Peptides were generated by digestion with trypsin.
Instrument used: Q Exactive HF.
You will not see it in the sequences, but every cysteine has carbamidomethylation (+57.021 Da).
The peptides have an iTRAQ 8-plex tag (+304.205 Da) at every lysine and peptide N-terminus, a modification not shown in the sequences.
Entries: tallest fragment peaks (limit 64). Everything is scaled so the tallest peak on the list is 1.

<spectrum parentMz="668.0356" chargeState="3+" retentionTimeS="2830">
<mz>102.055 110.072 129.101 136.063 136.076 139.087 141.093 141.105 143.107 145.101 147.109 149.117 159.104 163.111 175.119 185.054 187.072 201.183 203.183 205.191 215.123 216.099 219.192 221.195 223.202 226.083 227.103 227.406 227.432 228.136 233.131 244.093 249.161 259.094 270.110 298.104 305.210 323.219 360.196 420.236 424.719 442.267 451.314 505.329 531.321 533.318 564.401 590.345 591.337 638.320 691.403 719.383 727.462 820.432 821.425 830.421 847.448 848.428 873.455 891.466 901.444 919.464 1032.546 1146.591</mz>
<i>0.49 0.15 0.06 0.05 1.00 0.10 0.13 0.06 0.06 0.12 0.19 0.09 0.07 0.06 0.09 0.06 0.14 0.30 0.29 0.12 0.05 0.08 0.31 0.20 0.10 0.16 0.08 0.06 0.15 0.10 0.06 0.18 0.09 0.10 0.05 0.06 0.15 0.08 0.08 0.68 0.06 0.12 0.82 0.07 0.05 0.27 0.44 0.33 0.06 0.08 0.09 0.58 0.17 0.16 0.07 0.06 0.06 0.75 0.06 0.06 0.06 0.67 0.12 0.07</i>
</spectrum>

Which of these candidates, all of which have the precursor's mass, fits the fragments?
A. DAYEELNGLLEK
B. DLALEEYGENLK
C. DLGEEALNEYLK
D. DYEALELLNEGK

Answer: C
A count of matched b and y ions gives 2 for A, 4 for B, 11 for C and 2 for D.

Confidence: 99%
Explained peaks:
y1	451.314
y2	564.401
y3	727.462
b1	420.236
b2	533.318
b3	590.345
b4	719.383
b5	848.428
b6	919.464
b7	1032.546
b8	1146.591
b5-H2O	830.421
b6-H2O	901.444
a2	505.329
a5	820.432
a6	891.466
int(GE)	187.072
int(NE-CO)	216.099
int(NE-H2O)	226.083
int(NE)	244.093
immonium E	102.055
immonium Y	136.076
intact tag	305.210